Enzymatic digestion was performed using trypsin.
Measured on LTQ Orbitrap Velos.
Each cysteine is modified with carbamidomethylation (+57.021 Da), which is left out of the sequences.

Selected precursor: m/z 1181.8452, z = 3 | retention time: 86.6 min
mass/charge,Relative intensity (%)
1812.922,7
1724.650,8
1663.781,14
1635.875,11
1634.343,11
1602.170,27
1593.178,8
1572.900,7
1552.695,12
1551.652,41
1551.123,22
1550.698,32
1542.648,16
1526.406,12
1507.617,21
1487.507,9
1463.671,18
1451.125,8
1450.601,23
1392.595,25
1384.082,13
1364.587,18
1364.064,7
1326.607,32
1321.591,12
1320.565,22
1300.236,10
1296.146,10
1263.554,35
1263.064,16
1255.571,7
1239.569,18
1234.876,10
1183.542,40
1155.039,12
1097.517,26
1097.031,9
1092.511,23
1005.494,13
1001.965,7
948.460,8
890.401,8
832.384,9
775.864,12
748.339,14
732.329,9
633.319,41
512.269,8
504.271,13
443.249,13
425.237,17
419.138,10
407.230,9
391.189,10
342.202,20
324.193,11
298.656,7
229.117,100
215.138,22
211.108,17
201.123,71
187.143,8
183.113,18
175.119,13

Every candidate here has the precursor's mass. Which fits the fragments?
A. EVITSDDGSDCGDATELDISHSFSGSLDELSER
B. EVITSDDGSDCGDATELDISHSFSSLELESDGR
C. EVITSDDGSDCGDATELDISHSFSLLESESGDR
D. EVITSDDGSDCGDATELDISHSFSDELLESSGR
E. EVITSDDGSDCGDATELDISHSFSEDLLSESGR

Answer: A

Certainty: confident, 99%
Explained peaks: b2 229.12, a2 201.12, y5 633.32, y14 1550.70, y12 1326.61, y26^2 1392.60, y10 1092.51, y29^2 1551.12, y24^2 1320.57, internal IT 215.14, y28^2 1507.62, b3 342.20, y11 1239.57, y13 1463.67, b4-H2O 425.24, b2-H2O 211.11, y23^2 1263.06, y29-NH3^2 1542.65, y15 1663.78, y6 748.34, y1 175.12, y26-NH3^2 1384.08, y4 504.27, b4 443.25, y9 1005.49, y14^2 775.86, b3-H2O 324.19, y3 391.19, internal TSDD 419.14, y15^2 832.38, y13^2 732.33, y20^2 1097.03, b5-H2O 512.27, y30-NH3^2 1593.18, internal IT-CO 187.14, y8 948.46, y18-H2O^2 1001.97, y25^2 1364.06